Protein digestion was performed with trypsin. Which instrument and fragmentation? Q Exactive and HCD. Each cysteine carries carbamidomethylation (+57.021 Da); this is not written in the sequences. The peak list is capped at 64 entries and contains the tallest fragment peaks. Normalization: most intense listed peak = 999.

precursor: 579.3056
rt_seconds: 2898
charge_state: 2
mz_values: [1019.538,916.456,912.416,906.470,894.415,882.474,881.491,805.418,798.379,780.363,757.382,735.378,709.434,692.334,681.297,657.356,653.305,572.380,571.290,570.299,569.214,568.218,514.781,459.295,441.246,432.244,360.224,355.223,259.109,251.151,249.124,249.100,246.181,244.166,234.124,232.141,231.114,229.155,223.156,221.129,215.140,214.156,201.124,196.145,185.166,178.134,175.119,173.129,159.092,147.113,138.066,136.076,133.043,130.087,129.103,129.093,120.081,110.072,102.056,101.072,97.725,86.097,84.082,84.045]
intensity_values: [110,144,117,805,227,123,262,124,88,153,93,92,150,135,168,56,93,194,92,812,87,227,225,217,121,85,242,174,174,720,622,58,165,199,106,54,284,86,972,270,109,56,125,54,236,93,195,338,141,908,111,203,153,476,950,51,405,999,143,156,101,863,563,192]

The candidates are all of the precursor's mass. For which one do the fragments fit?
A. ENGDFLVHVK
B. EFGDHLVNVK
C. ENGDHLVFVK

B (EFGDHLVNVK).

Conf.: almost certain, 99%
Peak labels:
immonium E-H2O	84.045
immonium K-NH3	84.082
immonium L/I	86.097
a1	102.056
immonium H	110.072
immonium F	120.081
y1-H2O	129.103
y1-NH3	130.087
y1	147.113
HL-CO internal	223.156
y2-NH3	229.155
y2	246.181
a2	249.124
HL internal	251.151
b2-H2O	259.109
y6^2	355.223
y3	360.224
y8-H2O^2	432.244
y8^2	441.246
y4	459.295
y9^2	514.781
b5-H2O	568.218
p-H2O^2	570.299
y5	572.380
b6-H2O	681.297
y6	709.434
b7-H2O	780.363
b7	798.379
y8	881.491
b8-H2O	894.415
b8	912.416